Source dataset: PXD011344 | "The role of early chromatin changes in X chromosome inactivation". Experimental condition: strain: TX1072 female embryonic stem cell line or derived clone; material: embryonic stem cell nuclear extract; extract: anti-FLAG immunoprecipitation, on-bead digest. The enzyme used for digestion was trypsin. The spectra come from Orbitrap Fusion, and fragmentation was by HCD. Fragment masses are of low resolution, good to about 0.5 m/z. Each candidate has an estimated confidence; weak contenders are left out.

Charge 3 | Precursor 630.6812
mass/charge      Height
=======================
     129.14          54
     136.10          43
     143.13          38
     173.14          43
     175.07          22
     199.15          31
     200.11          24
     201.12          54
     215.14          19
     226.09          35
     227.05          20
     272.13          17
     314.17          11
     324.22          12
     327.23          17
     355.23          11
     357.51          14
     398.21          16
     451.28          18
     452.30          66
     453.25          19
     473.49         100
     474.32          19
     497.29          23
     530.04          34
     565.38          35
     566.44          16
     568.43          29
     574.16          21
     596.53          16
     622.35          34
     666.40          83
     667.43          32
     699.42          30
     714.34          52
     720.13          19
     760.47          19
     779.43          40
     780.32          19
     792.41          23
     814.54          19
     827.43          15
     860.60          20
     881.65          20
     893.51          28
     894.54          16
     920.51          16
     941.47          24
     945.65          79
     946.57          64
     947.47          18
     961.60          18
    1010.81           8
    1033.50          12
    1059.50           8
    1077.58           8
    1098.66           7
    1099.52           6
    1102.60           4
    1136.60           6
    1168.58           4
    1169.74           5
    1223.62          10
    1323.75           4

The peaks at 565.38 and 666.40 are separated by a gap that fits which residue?
The residue matching the gap of 101.02 is threonine (T), residue mass 101.05.

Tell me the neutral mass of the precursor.
In daltons, 1889.022, from (m/z − 1.00728) × 3.

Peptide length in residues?
It has 18 residues.

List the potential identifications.
GLPQTAVCNLNITLPAHK
ID confidence: 99%

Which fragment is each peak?
  666.40 y6
  452.30 y4
  129.14 y1-H2O
  779.43 y7
  143.13 a2
  565.38 y5
  893.51 y8
  497.29 b5
  574.16 y16³⁺
  860.60 y16²⁺
  720.13 b14²⁺
  780.32 y7 iso1
  453.25 y4 iso1
  566.44 y5 iso1
  894.54 y8 iso1
  355.23 y3
  1223.62 y11
  1102.60 y10-H2O

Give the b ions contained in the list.
b5 and b14.

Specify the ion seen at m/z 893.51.
Identity of m/z 893.51: y8 - the last 8 residues (NITLPAHK), charge 1+.